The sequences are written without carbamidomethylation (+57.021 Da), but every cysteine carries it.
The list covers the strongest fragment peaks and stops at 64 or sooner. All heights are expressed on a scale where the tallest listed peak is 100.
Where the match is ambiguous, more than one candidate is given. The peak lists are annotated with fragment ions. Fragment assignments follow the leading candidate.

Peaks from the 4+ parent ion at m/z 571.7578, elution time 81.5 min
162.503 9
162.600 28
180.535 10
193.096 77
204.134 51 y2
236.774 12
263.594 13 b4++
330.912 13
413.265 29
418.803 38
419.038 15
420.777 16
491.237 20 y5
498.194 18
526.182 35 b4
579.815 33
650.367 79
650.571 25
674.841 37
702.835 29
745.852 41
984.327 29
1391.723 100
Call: CNNHYTTDFIHNLYSAEGK, 60%

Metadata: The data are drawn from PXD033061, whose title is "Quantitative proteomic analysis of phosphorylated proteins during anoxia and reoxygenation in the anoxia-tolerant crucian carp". The sample under study is from Carassius carassius. Conditions of this sample: material: brain; extract: phosphopeptides (TiO2 enrichment). The proteins were cleaved with trypsin. Spectra were acquired on Q Exactive.